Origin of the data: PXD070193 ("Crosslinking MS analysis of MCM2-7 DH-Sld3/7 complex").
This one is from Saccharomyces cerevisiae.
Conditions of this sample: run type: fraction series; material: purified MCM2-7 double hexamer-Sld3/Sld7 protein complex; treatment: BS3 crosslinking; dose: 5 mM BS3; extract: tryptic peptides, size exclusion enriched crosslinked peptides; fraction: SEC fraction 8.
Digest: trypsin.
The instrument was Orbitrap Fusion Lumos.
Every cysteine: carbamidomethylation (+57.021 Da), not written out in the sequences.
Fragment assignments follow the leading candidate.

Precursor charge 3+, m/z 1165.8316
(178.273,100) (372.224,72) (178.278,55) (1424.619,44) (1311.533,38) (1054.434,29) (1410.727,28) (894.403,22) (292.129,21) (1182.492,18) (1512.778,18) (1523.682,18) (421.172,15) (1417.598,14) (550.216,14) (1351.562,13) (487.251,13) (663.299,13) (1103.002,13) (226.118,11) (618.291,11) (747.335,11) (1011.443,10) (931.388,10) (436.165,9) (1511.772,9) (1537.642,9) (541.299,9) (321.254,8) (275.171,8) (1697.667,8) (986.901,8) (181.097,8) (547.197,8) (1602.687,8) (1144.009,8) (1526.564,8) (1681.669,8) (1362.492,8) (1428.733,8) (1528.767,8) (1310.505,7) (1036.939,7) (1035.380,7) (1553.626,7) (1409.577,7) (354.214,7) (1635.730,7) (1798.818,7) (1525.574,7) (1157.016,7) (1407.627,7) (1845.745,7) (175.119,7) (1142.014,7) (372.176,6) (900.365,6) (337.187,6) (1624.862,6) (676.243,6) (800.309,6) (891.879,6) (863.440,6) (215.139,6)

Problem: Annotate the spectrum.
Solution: int PQ 226.12, y2 275.17, b2 292.13, y3-H2O 354.21, int EEI 372.18, y3 372.22, b3 421.17, int CFQ 436.17, y4 487.25, b4 550.22, y5 618.29, b5 663.30, y6 747.34, y7 894.40, b14++ 986.90, y8 1054.43, y9 1182.49, y10 1311.53, b10 1351.56, y11 1424.62, y12 1523.68, b11 1537.64, b23-H2O++ 1553.63, y24++ 1602.69, b12 1697.67, y14 1798.82

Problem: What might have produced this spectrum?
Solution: YQEEIWSDHYWCFQVLEQCFEMDPQK
Posterior probability: 99%

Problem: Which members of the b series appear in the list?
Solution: b2, b3, b4, b5, b10, b11, b12 and b14.

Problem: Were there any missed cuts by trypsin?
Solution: None.

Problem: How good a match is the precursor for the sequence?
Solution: The calculated value is m/z 1165.8300, and the resulting error is +1.4 ppm.

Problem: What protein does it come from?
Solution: Cell division control protein 7 (CDC7, P06243), residues 431 to 456.